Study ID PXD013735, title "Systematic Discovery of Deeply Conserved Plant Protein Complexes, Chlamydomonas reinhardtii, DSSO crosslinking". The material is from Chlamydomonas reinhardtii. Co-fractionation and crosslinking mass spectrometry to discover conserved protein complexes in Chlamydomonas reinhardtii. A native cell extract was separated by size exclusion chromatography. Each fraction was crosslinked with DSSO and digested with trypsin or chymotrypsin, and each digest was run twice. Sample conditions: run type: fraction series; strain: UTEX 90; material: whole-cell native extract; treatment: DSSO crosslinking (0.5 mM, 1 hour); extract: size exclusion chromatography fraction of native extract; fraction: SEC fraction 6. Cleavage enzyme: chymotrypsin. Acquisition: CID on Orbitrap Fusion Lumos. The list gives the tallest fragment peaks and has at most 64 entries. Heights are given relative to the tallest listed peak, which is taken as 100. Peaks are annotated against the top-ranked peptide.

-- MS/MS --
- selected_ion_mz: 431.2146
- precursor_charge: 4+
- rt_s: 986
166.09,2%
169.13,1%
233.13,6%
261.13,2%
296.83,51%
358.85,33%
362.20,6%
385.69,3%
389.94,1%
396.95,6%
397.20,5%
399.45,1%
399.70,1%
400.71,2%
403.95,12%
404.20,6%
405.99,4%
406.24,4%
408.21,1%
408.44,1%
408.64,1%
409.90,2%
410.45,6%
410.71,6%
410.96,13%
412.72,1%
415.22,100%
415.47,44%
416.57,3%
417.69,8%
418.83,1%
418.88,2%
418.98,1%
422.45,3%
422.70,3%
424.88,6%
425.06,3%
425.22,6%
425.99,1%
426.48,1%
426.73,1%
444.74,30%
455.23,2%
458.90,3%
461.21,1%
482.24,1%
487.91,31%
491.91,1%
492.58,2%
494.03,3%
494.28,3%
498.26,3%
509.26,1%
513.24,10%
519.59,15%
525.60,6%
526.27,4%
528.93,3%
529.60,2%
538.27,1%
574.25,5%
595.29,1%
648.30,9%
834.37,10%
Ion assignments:
166.09	y1+ +F
444.74	y7++
296.83	y7+++
358.85	y9+++ +AD
595.29	y10++ +D
397.20	y10+++
458.90	y12+++ +GK
487.91	y13+++ +S
525.60	y14+++ +I
261.13	b2+ +M[+15.9949]I
648.30	b6+
834.37	b8+ +AD
417.69	b8++
519.59	b14+++
233.13	a2+
415.22	prec-CH4SO++++
415.47	prec-CH4SO++++ iso1
Leading candidate: M[+15.9949]ISGKDADTRRTAHF - near certain
Modified residues: oxidation on M1
Chemical formula: C71H116N24O24S
Theoretical neutral mass: 1720.8315 Da
Precursor error: -1.3 ppm
Bond coverage: 7 of 14
Protein match: Pherophorin domain-containing protein (CHLRE_10g452250v5, A8I011)
Protein positions: 582-596
Protein's organism: Chlamydomonas reinhardtii
Observed mass: 1720.829 Da
Order not fixed by the main ion series: G4-K5, A7-D8, T9-H14